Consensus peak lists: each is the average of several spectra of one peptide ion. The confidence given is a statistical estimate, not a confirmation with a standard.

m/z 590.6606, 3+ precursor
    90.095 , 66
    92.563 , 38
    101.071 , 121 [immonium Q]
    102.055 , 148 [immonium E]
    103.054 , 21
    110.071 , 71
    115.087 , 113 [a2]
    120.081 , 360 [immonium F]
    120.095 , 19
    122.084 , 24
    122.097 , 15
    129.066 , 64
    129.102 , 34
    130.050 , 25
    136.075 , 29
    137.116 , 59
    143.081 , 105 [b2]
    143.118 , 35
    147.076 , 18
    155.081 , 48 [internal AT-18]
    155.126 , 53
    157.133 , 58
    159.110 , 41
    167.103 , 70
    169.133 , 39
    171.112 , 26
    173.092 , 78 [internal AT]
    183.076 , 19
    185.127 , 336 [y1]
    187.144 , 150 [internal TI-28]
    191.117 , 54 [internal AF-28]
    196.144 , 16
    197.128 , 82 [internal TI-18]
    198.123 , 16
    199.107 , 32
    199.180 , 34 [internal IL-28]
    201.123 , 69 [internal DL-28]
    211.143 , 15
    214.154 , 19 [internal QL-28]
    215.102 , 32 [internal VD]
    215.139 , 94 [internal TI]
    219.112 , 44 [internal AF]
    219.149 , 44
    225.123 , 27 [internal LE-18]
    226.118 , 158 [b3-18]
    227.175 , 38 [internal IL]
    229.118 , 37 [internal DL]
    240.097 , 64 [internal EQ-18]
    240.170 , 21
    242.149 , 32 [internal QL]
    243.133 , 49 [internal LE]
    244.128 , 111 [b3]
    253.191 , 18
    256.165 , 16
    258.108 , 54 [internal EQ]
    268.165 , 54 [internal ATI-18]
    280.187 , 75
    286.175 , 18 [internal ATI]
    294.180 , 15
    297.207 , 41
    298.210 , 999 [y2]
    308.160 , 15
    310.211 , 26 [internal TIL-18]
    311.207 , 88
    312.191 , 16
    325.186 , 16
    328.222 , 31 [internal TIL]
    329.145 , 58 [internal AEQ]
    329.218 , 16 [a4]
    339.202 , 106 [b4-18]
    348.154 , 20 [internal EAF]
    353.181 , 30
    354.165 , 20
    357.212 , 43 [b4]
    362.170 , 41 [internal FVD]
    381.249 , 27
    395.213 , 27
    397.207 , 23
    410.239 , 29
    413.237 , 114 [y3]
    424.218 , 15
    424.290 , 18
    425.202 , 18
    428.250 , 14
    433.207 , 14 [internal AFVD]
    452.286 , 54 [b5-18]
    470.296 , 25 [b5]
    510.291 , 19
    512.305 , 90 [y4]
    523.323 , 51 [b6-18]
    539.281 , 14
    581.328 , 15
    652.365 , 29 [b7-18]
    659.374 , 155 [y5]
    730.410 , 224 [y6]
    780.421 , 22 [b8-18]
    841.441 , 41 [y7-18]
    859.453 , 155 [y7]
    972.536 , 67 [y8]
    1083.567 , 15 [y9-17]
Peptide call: AATILAEQLEAFVDLR[Label:13C(6)15N(4)], 0.99
Monoisotopic mass: 1768.9599 Da; Share of listed intensity explained: 76%; Bond coverage: 12 of 15; Protein: DNA-directed RNA polymerase subunit alpha (rpoA, P0A7Z4); Species: Escherichia coli

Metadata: Taxonomy: Escherichia coli. Fragmentation was carried out by HCD.